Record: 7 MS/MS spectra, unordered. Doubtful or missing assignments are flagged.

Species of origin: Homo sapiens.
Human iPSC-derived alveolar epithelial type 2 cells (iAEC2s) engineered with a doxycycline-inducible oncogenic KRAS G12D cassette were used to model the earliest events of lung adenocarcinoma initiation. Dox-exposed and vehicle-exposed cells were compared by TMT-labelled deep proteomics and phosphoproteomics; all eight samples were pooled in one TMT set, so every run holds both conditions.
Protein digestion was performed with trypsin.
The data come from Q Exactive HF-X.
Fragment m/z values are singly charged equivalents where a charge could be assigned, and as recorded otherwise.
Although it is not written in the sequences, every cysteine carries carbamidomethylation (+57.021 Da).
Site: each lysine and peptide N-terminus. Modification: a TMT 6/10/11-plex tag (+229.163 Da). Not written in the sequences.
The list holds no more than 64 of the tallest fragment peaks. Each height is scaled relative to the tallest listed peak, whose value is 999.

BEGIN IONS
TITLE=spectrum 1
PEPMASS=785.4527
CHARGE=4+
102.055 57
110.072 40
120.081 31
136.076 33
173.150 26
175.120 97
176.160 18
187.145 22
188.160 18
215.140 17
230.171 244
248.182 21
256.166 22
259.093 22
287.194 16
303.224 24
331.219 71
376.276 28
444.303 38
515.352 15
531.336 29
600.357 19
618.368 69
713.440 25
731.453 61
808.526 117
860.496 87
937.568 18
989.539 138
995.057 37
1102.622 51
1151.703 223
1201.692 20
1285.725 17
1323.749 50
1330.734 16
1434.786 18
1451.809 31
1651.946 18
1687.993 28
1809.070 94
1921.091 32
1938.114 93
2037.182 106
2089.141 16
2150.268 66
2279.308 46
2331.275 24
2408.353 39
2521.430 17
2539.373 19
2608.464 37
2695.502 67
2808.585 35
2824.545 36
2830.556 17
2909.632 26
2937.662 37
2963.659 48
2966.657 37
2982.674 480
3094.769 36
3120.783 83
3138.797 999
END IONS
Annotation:
mz,ion
175.120,y1 +R
808.526,y4 +YLK
937.568,y5 +E
1151.703,y7 +TI
1323.749,y9 +GD
1451.809,y10 +Q
1809.070,y11 +K
1938.114,y12 +E
2037.182,y13 +V
2150.268,y14 +I
2279.308,y15 +E
2408.353,y16 +E
2521.430,y17 +L
2608.464,y18 +S
2695.502,y19 +S
2808.585,y20 +I
331.219,b1 +T
444.303,b2 +I
531.336,b3 +S
618.368,b4 +S
731.453,b5 +L
860.496,b6 +E
989.539,b7 +E
1102.622,b8 +I
1201.692,b9 +V
1330.734,b10 +E
1687.993,b11 +K
2089.141,b15
2331.275,b17 +IE
515.352,y2-NH3
1434.786,y10-NH3
1921.091,y12-NH3
600.357,b4-H2O
713.440,b5-H2O
303.224,a1
3138.797,precursor
187.145,TI-CO internal
215.140,TI internal
259.093,EE internal
102.055,immonium E
136.076,immonium Y
230.171,tag ion
Call: TISSLEEIVEKQGDTIEYLKR - 99%

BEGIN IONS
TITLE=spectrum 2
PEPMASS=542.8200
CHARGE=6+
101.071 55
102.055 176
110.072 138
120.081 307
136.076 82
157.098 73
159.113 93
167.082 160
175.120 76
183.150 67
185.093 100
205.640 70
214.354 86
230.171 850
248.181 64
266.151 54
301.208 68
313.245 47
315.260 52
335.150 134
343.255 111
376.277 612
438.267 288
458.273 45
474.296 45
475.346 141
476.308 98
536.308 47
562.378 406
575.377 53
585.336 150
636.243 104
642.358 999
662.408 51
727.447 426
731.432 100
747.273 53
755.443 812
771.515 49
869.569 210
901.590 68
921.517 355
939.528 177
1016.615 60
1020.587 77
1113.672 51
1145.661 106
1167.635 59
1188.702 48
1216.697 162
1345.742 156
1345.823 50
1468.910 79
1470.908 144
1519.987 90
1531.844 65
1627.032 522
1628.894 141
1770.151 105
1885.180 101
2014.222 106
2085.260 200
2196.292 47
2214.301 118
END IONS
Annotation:
mz,ion
376.277,y1 +K
475.346,y2 +V
562.378,y3 +S
869.569,y6 +PPI
1770.151,y10
1885.180,y11 +D
2014.222,y12 +E
2085.260,y13 +A
2214.301,y14 +E
301.208,b1 +A
438.267,b2 +H
585.336,b3 +F
642.358,b4 +G
755.443,b5 +L
939.528,b7 +PS
1167.635,b9 +VE
2196.292,y14-H2O
921.517,b7-H2O
1020.587,b8-H2O
727.447,a5
157.098,PS-CO internal
167.082,PS-H2O internal
185.093,PS internal
901.590,KEGK internal
102.055,immonium E
110.072,immonium H
120.081,immonium F
230.171,tag ion
Call: AHFGLPSVEAEDKEGKPPISVK - 99%

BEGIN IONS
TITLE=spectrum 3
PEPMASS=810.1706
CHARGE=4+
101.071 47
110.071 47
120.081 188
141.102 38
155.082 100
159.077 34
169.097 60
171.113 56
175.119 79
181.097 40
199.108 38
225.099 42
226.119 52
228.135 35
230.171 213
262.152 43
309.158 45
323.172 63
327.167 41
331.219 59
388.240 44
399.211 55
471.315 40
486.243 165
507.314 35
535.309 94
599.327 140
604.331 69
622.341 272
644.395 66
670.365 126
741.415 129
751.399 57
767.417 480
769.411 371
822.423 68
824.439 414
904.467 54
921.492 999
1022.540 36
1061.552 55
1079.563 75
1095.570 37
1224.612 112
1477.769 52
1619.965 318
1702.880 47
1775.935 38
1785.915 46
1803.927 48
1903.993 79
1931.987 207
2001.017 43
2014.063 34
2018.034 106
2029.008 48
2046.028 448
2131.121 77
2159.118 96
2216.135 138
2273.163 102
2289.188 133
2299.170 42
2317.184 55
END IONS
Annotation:
mz,ion
175.119,y1 +R
262.152,y2 +S
399.211,y3 +H
486.243,y4 +S
599.327,y5 +L
670.365,y6 +A
767.417,y7 +P
824.439,y8 +G
921.492,y9 +P
1022.540,y10 +T
1079.563,y11 +G
2014.063,y19
331.219,b1 +T
388.240,b2 +G
535.309,b3 +F
622.341,b4 +S
769.411,b5 +F
1095.570,b8 +PTQ
1224.612,b9 +E
1477.769,b11 +PR
1702.880,b13 +PQ
1803.927,b14 +T
1931.987,b15 +Q
2046.028,b16 +N
2159.118,b17 +L
2216.135,b18 +G
2317.184,b19 +T
904.467,y9-NH3
1061.552,y11-H2O
604.331,b4-H2O
751.399,b5-H2O
1785.915,b14-H2O
2029.008,b16-NH3
2299.170,b19-H2O
507.314,a3
741.415,a5
1775.935,a14
1903.993,a15
2018.034,a16
2131.121,a17
2289.188,a19
141.102,PA-CO internal
155.082,PG internal
159.077,GT internal
169.097,PA internal
171.113,LG internal
181.097,PT-H2O internal
199.108,PT internal
225.099,SH internal
226.119,PQ internal
228.135,NL internal
309.158,PTQ-H2O internal
323.172,PGPA internal
327.167,PTQ internal
101.071,immonium Q
110.071,immonium H
120.081,immonium F
230.171,tag ion
Call: TGFSFPTQEPRPQTQNLGTPGPALSHSR - 99%

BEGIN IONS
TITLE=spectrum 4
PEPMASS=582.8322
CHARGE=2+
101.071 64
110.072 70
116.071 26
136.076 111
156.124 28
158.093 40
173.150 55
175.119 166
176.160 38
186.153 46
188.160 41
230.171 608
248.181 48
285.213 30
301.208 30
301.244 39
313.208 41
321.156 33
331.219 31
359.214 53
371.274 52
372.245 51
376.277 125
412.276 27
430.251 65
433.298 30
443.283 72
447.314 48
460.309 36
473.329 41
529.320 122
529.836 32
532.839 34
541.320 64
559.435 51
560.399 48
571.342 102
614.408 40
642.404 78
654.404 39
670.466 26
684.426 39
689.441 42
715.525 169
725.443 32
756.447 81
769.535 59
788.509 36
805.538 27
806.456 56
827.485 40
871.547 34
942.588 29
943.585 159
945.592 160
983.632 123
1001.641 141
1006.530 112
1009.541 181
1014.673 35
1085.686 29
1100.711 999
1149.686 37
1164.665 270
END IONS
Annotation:
mz,ion
175.119,y1 +R
806.456,y7
359.214,b1 +E
430.251,b2 +A
529.320,b3 +V
642.404,b4 +L
756.447,b5 +N
827.485,b6 +A
158.093,y1-NH3
321.156,y2-NH3
331.219,a1
614.408,a4
1164.665,precursor
136.076,immonium Y
230.171,tag ion
Call: EAVLNAYR - 99%

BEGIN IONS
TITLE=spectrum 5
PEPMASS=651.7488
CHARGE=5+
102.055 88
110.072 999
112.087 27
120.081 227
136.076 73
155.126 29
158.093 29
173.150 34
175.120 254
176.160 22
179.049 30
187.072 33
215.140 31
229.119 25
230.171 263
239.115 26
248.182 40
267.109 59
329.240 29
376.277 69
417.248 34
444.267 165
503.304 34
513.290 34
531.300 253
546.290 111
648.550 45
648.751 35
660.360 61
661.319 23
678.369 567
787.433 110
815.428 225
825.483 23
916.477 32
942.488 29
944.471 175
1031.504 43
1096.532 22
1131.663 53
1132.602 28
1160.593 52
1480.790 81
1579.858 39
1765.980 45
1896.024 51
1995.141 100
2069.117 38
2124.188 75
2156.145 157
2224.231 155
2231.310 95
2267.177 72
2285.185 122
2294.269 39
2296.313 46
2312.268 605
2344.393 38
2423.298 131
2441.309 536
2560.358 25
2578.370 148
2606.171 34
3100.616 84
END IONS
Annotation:
mz,ion
175.120,y1 +R
417.248,y3 +IE
546.290,y4 +E
661.319,y5 +D
1131.663,y7 +LK
1480.790,y10 +GYE
1579.858,y11 +V
2224.231,y15
329.240,b1 +V
444.267,b2 +D
531.300,b3 +S
678.369,b4 +F
815.428,b5 +H
944.471,b6 +E
1031.504,b7 +S
158.093,y1-NH3
2423.298,y17-NH3
2560.358,y18-NH3
513.290,b3-H2O
660.360,b4-H2O
503.304,a3
787.433,a5
916.477,a6
187.072,EG internal
239.115,HE-CO internal
267.109,HE internal
102.055,immonium E
110.072,immonium H
112.087,immonium R-NH3
120.081,immonium F
136.076,immonium Y
230.171,tag ion
Call: VDSFHESTEGKVGYELKDEIER - 99%

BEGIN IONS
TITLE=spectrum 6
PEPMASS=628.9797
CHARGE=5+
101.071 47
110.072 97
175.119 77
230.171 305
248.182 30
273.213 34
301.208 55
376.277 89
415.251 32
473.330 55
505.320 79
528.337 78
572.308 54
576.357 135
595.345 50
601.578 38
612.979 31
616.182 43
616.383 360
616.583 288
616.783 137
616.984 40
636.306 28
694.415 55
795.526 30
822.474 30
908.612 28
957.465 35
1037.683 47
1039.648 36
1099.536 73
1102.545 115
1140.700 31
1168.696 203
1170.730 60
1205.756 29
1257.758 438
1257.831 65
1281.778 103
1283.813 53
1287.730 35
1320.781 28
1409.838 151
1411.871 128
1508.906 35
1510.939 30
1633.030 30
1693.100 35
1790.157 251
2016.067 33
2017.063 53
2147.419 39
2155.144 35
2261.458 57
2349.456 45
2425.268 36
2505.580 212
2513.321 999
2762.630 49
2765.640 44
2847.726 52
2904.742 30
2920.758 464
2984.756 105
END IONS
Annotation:
mz,ion
376.277,y1 +K
473.330,y2 +P
1693.100,y9
1790.157,y10 +P
2147.419,y11 +K
2261.458,y12 +N
2505.580,y14 +PF
636.306,b3 +M(+15.99)MQ
572.308,b3-CH4SO
1287.730,b7-CH4SO
616.182,precursor-CH4SO^5+
101.071,immonium Q
230.171,tag ion
Call: M(+15.99)MQPFNKPSGTFIKKPK - 65% or MM(+15.99)QPFNKPSGTFIKKPK - 25%
Positional isomers that this scan does not fully resolve.

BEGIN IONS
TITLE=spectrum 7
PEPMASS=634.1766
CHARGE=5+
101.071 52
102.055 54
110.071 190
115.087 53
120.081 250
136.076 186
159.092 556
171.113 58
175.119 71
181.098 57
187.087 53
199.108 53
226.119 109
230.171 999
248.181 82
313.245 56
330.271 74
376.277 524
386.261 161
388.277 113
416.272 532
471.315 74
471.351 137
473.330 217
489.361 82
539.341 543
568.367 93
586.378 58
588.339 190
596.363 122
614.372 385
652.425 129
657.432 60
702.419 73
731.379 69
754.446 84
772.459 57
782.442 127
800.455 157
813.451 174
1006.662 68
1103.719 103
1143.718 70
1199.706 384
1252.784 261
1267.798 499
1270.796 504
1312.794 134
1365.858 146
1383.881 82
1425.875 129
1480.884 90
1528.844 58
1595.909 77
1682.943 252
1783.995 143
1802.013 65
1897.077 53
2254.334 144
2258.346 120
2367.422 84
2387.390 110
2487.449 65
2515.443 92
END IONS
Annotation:
mz,ion
376.277,y1 +K
539.341,y2 +Y
652.425,y3 +I
1365.858,y7
1480.884,y8 +D
1595.909,y9 +D
1682.943,y10 +S
1783.995,y11 +T
1897.077,y12 +L
2254.334,y13 +K
2367.422,y14 +L
416.272,b2 +SV
614.372,b4 +PT
800.455,b5 +W
1270.796,b7 +LK
1383.881,b8 +L
1802.013,b12
2258.346,b14 +VK
2387.390,b15 +E
2515.443,b16 +Q
596.363,b4-H2O
782.442,b5-H2O
1252.784,b7-H2O
388.277,a2
586.378,a4
772.459,a5
2487.449,a16
171.113,PT-CO internal
181.098,PT-H2O internal
199.108,PT internal
471.351,LK internal
657.432,WLK internal
101.071,immonium Q
102.055,immonium E
136.076,immonium Y
159.092,immonium W
230.171,tag ion
Call: SVPTWLKLTSDDVKEQIYK - 99%